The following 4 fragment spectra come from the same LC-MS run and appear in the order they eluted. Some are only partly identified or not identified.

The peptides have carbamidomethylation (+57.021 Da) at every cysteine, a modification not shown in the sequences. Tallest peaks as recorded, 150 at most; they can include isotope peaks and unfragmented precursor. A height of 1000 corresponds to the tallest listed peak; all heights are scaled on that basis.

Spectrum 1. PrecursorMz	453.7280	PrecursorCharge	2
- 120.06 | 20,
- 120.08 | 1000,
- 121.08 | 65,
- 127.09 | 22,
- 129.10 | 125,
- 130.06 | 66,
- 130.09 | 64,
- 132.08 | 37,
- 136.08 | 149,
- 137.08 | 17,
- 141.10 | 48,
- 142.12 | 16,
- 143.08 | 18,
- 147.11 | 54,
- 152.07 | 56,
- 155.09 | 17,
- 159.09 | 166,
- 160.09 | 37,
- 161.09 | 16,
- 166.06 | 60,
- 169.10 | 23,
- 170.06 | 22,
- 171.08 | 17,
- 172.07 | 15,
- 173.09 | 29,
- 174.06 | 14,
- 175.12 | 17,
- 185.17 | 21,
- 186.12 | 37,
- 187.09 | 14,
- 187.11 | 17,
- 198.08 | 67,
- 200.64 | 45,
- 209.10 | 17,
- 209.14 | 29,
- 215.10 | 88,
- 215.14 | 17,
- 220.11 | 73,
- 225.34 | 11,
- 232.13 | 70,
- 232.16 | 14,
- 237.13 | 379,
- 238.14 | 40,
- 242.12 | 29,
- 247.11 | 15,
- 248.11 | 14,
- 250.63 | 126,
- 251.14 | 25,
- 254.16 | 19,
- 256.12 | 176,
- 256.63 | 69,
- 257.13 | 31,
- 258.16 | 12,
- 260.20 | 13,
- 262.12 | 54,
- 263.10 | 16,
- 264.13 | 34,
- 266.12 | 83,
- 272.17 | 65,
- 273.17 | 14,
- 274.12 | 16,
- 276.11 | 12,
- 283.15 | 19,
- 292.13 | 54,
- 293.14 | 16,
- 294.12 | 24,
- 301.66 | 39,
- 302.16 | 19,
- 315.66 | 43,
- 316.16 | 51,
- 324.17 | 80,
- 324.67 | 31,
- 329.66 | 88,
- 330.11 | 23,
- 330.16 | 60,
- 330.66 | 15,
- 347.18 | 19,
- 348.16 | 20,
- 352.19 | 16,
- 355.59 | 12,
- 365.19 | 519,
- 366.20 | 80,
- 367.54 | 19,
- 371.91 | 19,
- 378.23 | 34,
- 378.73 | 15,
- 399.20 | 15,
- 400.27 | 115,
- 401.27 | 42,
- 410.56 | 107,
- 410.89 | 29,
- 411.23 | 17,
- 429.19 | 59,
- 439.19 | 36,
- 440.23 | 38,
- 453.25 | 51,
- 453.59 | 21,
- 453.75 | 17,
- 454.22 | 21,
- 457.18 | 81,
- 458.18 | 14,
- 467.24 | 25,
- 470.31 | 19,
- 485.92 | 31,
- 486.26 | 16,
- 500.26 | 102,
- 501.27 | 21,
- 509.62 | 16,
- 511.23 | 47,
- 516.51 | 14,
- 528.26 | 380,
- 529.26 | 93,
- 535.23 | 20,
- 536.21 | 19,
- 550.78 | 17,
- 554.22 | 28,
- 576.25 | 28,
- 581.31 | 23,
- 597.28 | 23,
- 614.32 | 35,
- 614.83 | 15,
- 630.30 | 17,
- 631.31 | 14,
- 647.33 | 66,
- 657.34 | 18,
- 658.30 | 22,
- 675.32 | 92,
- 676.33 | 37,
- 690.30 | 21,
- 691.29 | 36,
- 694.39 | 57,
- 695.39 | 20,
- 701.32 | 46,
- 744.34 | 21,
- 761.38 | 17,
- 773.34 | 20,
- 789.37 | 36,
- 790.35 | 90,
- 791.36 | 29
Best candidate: VHQYFNV, strong
Chemical formula: C43H59N11O11 | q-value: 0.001 | Measured neutral mass: 905.441 Da | Order not shown by the fragments: V1-H2
Ion assignments:
imm(F): 120.08
imm(F) 13C: 121.08
imm(Y): 136.08
imm(Y) 13C: 137.08
a2: 209.14
y2-NH3: 215.10
y2: 232.13
b2: 237.13
b2 13C: 238.14
int FN: 262.12
int QY-CO: 264.13
int HQ: 266.12
int QY: 292.13
b3-H2O: 347.18
b3-NH3: 348.16
b3: 365.19
b3 13C: 366.20
int HQY: 429.19
a4: 500.26
a4 13C: 501.27
b4-NH3: 511.23
b4: 528.26
b4 13C: 529.26
int HQYF: 576.25
a5: 647.33
b5-NH3: 658.30
b5: 675.32
b5 13C: 676.33
b6: 789.37
y6-NH3: 790.35

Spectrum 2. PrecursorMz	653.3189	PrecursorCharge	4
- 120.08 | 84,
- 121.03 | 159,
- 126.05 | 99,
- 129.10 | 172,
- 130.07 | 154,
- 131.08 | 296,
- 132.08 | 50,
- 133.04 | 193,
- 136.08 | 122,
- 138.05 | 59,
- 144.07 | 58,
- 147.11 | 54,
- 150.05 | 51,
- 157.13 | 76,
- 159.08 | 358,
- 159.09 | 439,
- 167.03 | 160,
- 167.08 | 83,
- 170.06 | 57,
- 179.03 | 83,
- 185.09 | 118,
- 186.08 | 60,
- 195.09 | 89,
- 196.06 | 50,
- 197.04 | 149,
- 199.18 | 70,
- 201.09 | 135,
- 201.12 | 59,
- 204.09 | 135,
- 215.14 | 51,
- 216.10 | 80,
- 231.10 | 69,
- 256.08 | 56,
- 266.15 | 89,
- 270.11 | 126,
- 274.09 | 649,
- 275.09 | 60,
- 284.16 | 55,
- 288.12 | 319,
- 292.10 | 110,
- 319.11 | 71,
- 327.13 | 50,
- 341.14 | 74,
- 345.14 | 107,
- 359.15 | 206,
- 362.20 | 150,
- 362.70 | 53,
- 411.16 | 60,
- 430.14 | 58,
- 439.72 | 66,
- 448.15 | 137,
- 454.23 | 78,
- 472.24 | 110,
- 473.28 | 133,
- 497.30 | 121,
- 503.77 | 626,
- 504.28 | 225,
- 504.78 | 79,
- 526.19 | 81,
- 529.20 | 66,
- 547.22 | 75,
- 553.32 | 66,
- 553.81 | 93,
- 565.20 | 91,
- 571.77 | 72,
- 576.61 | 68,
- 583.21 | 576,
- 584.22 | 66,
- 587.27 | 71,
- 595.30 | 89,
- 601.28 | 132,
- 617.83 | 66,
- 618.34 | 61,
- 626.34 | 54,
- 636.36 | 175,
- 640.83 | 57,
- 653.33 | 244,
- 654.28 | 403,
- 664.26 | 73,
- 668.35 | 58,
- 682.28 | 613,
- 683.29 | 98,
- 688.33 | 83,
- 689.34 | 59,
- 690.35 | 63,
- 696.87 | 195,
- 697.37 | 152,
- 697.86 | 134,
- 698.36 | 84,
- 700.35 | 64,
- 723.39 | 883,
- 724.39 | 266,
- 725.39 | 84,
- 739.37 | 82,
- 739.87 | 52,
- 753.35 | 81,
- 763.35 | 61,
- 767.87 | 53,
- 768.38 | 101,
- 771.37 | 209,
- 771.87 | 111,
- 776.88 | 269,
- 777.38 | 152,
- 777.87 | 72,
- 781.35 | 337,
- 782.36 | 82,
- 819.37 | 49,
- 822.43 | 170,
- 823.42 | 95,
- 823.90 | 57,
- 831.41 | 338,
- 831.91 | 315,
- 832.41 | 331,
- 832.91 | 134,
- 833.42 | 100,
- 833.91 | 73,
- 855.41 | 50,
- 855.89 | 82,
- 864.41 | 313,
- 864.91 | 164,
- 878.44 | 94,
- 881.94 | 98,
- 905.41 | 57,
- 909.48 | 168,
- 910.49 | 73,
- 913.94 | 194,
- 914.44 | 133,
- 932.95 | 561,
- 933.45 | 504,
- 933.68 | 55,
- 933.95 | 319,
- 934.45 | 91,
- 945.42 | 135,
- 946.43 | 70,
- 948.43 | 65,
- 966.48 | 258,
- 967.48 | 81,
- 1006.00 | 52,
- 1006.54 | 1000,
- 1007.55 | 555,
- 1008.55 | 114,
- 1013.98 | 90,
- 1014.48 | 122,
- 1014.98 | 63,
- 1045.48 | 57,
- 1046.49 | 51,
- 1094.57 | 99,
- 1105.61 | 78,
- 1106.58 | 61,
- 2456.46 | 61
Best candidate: SAEALESQELCGTEVPSVPEHGRK, very strong
Chemical formula: C108H176N32O41S | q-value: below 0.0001 | From protein: Alpha-2-macroglobulin (A2M, P01023) | Species: Homo sapiens | Measured neutral mass: 2609.246 Da | Order not shown by the fragments: S1-A2, Q8-E9, S17-V18, H21-R23
Ion assignments:
y1-H2O: 129.10
a2: 131.08
imm(C(cam)): 133.04
y1: 147.11
b2: 159.08
int VPS-H2O: 266.15
b3-H2O: 270.11
int VPS: 284.16
b3: 288.12
int CGT: 319.11
int ESQ-H2O: 327.13
b4-H2O: 341.14
int ESQ: 345.14
b4: 359.15
y6^2: 362.20
y6^2 13C: 362.70
int CGTE: 448.15
b5-H2O: 454.23
b5: 472.24
y4: 497.30
y9^2: 503.77
y9^2 13C: 504.28
y9^2 13C2: 504.78
y10^2: 553.32
b6: 601.28
y11^2: 617.83
y11^2 13C: 618.34
y5: 626.34
y12^2: 668.35
b7: 688.33
y13^2: 696.87
y13^2 13C: 697.37
y6: 723.39
y6 13C: 724.39
y14-H2O^2: 767.87
y14-NH3^2: 768.38
y14^2: 776.88
y14^2 13C: 777.38
y8: 909.48
y8 13C: 910.49
b9: 945.42
b9 13C: 946.43
y9: 1006.54
y9 13C: 1007.55
y9 13C2: 1008.55
y10: 1105.61

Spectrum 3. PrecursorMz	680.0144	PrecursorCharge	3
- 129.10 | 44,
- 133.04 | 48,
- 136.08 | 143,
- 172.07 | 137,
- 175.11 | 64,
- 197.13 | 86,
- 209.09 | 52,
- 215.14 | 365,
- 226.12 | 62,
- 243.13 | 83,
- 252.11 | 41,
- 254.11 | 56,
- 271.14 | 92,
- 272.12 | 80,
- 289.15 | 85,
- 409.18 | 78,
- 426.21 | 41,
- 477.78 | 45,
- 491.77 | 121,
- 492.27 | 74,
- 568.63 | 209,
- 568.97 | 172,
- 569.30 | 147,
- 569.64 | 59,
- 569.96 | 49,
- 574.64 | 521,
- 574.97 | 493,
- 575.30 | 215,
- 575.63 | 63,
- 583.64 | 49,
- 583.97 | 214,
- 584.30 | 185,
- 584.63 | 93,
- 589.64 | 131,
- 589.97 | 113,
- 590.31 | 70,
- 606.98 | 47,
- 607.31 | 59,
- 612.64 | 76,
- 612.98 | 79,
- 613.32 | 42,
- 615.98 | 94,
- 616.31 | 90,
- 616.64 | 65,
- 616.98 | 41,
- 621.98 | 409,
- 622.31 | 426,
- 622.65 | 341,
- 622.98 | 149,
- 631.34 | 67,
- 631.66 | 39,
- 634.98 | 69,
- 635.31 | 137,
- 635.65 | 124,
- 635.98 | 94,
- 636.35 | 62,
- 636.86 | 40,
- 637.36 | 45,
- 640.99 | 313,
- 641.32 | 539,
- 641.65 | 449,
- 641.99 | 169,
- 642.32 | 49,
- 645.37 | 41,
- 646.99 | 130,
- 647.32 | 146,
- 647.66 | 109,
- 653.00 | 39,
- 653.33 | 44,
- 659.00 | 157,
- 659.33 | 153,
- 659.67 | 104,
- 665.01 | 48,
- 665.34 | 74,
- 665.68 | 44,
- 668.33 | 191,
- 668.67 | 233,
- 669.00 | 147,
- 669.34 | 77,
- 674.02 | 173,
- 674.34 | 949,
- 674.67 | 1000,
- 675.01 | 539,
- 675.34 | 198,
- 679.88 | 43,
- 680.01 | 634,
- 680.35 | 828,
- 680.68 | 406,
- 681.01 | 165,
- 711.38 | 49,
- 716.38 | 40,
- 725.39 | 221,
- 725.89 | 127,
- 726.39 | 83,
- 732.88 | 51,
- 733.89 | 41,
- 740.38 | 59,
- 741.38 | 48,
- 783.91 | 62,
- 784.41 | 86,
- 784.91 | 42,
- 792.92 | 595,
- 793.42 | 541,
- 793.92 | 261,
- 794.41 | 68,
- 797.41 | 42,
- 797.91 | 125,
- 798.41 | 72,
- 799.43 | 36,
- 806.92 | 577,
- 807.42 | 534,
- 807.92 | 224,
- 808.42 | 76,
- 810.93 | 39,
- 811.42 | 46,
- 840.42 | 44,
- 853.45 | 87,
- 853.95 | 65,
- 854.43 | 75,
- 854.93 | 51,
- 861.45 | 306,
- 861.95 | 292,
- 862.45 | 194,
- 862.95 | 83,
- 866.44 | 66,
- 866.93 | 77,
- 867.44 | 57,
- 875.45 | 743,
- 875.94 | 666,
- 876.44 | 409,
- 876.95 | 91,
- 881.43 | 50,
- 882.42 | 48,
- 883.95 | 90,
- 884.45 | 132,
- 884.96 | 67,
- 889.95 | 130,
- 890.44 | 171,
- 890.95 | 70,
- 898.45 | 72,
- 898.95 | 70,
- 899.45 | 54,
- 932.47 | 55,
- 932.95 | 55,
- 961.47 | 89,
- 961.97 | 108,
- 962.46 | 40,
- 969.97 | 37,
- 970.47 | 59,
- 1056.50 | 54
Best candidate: ELANELRRPPLCYHNGV, strong
Chemical formula: C88H140N28O26S | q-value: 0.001 | From protein: Thrombospondin-1 (THBS1, P07996) | Species: Homo sapiens | Measured neutral mass: 2037.021 Da | Order not shown by the fragments: E1-L2, A3-R8, P9-L11, G16-V17
Ion assignments:
imm(C(cam)): 133.04
imm(Y): 136.08
int NG: 172.07
y2: 175.11
a2: 215.14
b2: 243.13
int HN: 252.11
y3-H2O: 271.14
y3-NH3: 272.12
y3: 289.15
y4-NH3: 409.18
y4: 426.21
b8^2: 491.77
b8^2 13C: 492.27
b11-H2O^2: 636.35
b11-NH3^2: 636.86
b11^2: 645.37
parent-H2O^3: 674.02
parent-NH3^3: 674.34
parent-NH3^3 13C: 674.67
parent-NH3^3 13C2: 675.01
parent-NH3^3 13C3: 675.34
parent^3: 680.01
parent^3 13C: 680.35
parent^3 13C2: 680.68
parent^3 13C3: 681.01
b12-H2O^2: 716.38
b12^2: 725.39
b12^2 13C: 725.89
b12^2 13C2: 726.39
y12-NH3^2: 732.88
y13-NH3^2: 797.41
b13-H2O^2: 797.91
b13-H2O^2 13C: 798.41
b13^2: 806.92
b13^2 13C: 807.42
b13^2 13C2: 807.92
b13^2 13C3: 808.42
y14-NH3^2: 854.43
y14-NH3^2 13C: 854.93
b14-H2O^2: 866.44
b14-NH3^2: 866.93
b14-NH3^2 13C: 867.44
b14^2: 875.45
b14^2 13C: 875.94
b14^2 13C2: 876.44
b14^2 13C3: 876.95
y15-NH3^2: 889.95
y15^2: 898.45
y15^2 13C: 898.95
y15^2 13C2: 899.45
b15^2: 932.47
y9: 1056.50

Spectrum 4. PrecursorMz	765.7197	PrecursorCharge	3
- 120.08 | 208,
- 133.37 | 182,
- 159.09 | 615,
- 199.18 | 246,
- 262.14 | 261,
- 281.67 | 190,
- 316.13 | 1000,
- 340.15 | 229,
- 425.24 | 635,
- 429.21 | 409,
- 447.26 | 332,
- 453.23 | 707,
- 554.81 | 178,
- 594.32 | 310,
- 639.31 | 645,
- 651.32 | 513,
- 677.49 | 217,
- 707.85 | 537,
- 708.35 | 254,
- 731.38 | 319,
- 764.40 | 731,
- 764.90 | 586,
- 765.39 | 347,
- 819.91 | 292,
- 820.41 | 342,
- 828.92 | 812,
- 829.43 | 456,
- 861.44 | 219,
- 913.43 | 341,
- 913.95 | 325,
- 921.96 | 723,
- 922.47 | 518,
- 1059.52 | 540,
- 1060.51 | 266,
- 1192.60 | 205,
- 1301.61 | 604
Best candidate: (-18.01)-EDLIWELLNQAQEHFGKDK, moderate
Measured neutral mass: 2294.137 Da
Ion assignments:
imm(F): 120.08
imm(W): 159.09
y2: 262.14
int WE: 316.13
b3: 340.15
a4: 425.24
int IWE: 429.21
y4: 447.26
b4: 453.23
y5: 594.32
b5: 639.31
y11^2: 651.32
y12^2: 707.85
y12^2 13C: 708.35
y6: 731.38
y14-H2O^2: 819.91
y14-NH3^2: 820.41
y14^2: 828.92
y14^2 13C: 829.43
y15-NH3^2: 913.43
y15^2: 921.96
y15^2 13C: 922.47
y9: 1059.52
y11: 1301.61

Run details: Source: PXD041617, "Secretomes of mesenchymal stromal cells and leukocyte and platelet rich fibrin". Sample species: Homo sapiens. Conditioned media (48 h supplement-free culture or L-PRF), 3 kDa ultrafiltration, BCA assay, 10 µg protein trypsin digested; 0.5 µg peptides on Ultimate 3000 nano-LC with Orbitrap Exploris 480, label-free quantitation. Recorded for this sample: material: L-PRF conditioned medium; extract: conditioned medium, 3 kDa ultrafiltration. The digestion used trypsin. Note that fragmentation was by HCD.